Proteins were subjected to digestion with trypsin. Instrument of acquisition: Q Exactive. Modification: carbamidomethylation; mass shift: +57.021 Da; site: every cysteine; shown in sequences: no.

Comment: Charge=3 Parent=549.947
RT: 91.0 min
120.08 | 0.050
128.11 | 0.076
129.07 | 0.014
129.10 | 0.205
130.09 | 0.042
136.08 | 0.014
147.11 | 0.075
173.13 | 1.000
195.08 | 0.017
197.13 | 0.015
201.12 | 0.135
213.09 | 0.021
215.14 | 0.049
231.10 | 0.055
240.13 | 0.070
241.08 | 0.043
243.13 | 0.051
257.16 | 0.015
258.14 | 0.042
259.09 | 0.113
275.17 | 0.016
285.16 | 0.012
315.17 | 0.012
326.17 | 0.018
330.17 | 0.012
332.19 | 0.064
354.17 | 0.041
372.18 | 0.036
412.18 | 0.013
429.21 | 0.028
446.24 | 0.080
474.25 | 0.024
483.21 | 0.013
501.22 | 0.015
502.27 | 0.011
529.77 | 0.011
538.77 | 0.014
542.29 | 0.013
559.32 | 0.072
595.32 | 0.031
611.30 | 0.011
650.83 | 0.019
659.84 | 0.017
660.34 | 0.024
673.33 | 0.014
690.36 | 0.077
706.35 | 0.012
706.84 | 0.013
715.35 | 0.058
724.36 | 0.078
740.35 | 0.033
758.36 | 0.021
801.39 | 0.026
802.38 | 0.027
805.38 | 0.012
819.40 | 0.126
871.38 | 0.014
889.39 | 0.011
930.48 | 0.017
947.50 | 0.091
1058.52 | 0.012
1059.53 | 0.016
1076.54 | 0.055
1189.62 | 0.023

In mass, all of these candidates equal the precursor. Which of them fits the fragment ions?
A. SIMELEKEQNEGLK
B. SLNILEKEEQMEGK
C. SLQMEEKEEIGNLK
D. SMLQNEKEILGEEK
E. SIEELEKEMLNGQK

E, that is, SIEELEKEMLNGQK. Counting the matched b and y ions gives 3 for A, 4 for B, 4 for C, 1 for D and 17 for E.

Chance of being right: 0.99
Peaks accounted for: y1 = 147.11, y2 = 275.17, y3 = 332.19, y4 = 446.24, y5 = 559.32, y6 = 690.36, y7 = 819.40, y8 = 947.50, y8^2+ = 474.25, y9 = 1076.54, y9^2+ = 538.77, y10 = 1189.62, y10^2+ = 595.32, y11^2+ = 659.84, y12^2+ = 724.36, b2 = 201.12, b3 = 330.17, y1-18 = 129.10, y1-17 = 130.09, y2-18 = 257.16, y2-17 = 258.14, y3-17 = 315.17, y4-17 = 429.21, y5-17 = 542.29, y6-17 = 673.33, y7-18 = 801.39, y7-17 = 802.38, y8-17 = 930.48, y9-18 = 1058.52, y9-18^2+ = 529.77, y11-18^2+ = 650.83, y12-18^2+ = 715.35, a2 = 173.13, int IE-28 = 215.14, int EE-28 = 231.10, int EE-18 = 241.08, int IE = 243.13, int EE = 259.09, int LNG = 285.16, int IEE-18 = 354.17, int IEE = 372.18, int EELE = 501.22, int KEML = 502.27, y11^2+ isotope = 660.34